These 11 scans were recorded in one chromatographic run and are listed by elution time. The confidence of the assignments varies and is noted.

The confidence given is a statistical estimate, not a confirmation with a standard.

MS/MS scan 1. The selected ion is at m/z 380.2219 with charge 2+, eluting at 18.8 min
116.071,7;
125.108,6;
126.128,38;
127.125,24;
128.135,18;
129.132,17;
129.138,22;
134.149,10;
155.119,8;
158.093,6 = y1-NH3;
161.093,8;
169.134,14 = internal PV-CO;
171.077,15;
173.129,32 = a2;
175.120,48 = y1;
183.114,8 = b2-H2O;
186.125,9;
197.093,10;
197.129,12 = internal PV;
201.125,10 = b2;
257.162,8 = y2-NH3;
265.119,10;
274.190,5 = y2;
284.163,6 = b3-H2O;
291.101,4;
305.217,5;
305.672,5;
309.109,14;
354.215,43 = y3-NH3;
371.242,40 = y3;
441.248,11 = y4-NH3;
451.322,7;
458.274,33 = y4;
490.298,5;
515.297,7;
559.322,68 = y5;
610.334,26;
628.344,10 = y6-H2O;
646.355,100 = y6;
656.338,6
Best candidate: LSTSPVR
Confidence: near certain
Precursor error: +0.8 ppm
Matched intensity: 62%
Cleavages seen: 6 of 6
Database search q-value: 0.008
Source protein: Band 4.1-like protein 3 (Epb41l3, Q9WV92)
Position in protein: 598-604
Organism: Mus musculus

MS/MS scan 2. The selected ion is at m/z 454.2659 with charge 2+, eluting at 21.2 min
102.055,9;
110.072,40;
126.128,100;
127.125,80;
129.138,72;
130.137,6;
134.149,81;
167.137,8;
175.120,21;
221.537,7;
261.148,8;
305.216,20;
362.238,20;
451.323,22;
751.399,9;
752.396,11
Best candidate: none found

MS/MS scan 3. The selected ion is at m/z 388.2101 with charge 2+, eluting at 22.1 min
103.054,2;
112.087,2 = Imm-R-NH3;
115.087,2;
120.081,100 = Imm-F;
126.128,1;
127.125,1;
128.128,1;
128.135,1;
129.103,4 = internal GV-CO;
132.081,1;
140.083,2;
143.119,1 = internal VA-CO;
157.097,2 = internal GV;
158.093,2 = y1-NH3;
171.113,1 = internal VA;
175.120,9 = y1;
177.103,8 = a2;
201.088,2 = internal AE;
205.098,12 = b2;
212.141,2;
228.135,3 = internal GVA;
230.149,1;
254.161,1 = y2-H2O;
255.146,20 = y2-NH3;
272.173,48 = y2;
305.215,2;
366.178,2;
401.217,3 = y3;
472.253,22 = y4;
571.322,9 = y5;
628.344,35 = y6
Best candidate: FGVAEPR
Confidence: very likely
Precursor error: +4.1 ppm
Matched intensity: 94%
Cleavages seen: 6 of 6
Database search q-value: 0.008
Source protein: Cytochrome c oxidase subunit 6C (Cox6c, Q9CPQ1)
Position in protein: 40-46
Organism: Mus musculus

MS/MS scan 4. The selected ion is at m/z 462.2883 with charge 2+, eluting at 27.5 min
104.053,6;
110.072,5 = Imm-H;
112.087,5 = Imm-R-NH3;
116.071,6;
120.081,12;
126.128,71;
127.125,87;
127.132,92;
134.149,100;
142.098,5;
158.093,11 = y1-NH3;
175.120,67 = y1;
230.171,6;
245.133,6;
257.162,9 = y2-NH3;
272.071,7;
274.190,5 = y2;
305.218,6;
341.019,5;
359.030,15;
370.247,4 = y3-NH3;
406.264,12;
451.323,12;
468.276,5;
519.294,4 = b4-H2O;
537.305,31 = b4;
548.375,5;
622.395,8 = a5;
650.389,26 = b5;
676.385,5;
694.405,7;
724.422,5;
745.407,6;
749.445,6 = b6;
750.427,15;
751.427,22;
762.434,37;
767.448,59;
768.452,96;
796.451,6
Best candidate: RHRSLVR
Confidence: toss-up

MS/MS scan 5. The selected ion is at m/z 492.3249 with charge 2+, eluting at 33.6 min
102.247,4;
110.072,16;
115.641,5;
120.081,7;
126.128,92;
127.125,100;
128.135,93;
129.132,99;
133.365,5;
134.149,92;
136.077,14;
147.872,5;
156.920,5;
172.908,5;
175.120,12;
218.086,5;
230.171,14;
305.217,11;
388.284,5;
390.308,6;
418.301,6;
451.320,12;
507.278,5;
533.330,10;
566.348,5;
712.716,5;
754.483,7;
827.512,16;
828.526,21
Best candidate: unknown

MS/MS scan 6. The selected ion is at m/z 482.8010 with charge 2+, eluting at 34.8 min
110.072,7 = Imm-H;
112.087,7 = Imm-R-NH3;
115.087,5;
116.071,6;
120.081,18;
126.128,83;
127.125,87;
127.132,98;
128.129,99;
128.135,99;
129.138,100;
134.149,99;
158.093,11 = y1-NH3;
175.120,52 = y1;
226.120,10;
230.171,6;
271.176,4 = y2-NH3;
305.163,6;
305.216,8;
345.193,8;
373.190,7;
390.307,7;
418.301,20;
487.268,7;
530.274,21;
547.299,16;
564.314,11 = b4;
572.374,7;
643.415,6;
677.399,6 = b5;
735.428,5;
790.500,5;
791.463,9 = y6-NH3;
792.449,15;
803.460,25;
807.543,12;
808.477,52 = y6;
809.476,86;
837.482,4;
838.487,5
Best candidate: RHNRLLR
Confidence: likely

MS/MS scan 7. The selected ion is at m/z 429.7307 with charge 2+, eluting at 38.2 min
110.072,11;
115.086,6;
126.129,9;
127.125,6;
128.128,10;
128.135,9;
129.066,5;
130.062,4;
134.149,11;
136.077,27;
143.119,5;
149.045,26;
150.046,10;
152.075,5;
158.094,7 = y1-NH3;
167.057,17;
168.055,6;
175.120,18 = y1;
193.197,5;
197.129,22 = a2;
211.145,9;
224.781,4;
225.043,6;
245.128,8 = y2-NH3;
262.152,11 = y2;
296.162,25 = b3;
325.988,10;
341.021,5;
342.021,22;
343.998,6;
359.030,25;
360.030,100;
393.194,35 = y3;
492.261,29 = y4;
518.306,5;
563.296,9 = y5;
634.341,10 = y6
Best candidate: (pyro)-QIAAVMSR
Confidence: very likely
Precursor error: +4.6 ppm
Matched intensity: 32%
Cleavages seen: 6 of 7
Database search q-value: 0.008
Source protein: Protein piccolo (Pclo, Q9QYX7)
Position in protein: 52-59
Organism: Mus musculus

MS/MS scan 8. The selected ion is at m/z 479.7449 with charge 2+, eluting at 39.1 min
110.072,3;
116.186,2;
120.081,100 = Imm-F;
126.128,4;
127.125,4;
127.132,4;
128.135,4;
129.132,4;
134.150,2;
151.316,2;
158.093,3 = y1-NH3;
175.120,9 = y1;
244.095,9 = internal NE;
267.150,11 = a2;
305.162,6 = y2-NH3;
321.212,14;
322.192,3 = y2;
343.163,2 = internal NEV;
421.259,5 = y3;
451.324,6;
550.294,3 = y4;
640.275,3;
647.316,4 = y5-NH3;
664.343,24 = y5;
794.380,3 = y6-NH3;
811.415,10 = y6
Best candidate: FFNEVFR
Confidence: very likely
Precursor error: +4.6 ppm
Matched intensity: 78%
Cleavages seen: 6 of 6
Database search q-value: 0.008
Source protein: Carnitine O-palmitoyltransferase 2, mitochondrial (Cpt2, P52825)
Position in protein: 383-389
Organism: Mus musculus

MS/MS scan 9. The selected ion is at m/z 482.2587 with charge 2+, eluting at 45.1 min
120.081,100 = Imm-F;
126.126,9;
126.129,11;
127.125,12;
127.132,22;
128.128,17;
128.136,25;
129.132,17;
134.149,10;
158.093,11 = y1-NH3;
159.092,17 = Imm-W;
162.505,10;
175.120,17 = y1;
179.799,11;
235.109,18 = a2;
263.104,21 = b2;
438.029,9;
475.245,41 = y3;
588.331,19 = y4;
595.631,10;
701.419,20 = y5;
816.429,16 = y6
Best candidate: FDLIWNR
Confidence: very likely
Precursor error: +5.6 ppm
Matched intensity: 63%
Cleavages seen: 5 of 6
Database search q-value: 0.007
Source protein: ATP synthase mitochondrial F1 complex assembly factor 1 (Atpaf1, Q811I0)
Position in protein: 180-186
Organism: Mus musculus

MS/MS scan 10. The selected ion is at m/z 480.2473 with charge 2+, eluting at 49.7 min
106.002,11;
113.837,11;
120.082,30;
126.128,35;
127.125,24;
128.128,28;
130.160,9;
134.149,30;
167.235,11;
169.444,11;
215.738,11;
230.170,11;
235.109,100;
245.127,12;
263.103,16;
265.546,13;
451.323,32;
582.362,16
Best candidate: unassigned

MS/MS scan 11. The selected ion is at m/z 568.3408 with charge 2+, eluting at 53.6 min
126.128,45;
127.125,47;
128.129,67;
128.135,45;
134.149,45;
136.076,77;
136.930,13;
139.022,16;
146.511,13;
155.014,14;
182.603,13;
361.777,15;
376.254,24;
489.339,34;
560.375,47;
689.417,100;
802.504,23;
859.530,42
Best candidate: unidentified

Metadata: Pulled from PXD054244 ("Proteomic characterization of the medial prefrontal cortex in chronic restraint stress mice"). Derived from Mus musculus. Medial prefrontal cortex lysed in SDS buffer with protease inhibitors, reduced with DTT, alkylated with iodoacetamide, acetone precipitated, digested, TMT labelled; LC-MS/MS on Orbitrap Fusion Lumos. Digestion: trypsin. Instrument of acquisition: Orbitrap Fusion Lumos.